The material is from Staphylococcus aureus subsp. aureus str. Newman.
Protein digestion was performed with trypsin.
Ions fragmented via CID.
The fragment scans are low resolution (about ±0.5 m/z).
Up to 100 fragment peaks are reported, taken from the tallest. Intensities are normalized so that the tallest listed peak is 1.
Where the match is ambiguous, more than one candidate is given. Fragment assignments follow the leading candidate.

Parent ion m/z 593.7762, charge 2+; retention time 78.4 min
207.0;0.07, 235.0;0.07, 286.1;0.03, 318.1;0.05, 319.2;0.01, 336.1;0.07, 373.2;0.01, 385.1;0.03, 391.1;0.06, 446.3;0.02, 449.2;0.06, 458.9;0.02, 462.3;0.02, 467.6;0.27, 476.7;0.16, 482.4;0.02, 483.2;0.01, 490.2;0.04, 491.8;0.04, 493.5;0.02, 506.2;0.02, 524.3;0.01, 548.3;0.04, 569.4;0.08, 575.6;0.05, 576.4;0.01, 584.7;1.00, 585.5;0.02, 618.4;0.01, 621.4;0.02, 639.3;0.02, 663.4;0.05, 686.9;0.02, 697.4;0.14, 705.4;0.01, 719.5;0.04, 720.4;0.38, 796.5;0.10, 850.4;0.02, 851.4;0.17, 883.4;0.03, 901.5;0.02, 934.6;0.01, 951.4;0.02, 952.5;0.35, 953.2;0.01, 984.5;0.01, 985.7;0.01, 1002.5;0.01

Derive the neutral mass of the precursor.
It comes to 1185.538 Da, via (m/z − 1.00728) × 2.

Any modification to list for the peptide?
Affirmative: a heavy SILAC label on R10.

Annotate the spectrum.
* 286.1 = y_2 +TR(+10)
* 385.1 = y_3 +V
* 548.3 = y_4 +Y
* 663.4 = y_5 +D
* 720.4 = y_6 +G
* 851.4 = y_7 +M
* 952.5 = y_8 +T
* 476.7 = y_8(2+)
* 235.0 = b_2 +SF
* 336.1 = b_3 +T
* 524.3 = b_5 +MG
* 467.6 = y_8-18(2+)
* 318.1 = b_3-18
* 449.2 = b_4-18
* 883.4 = b_8-18
* 207.0 = a_2
* 584.7 = precursor-18(2+)

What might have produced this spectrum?
- SFTMGDYVTR(+10): 99%

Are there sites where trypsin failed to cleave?
The peptide contains none.

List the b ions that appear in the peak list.
b2, b3 and b5.

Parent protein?
Probable manganese-dependent inorganic pyrophosphatase (ppaC, P65752), residues 206 to 215.

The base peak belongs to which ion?
The identity of the m/z 584.7 peak is precursor-18(2+): the whole peptide after loss of water.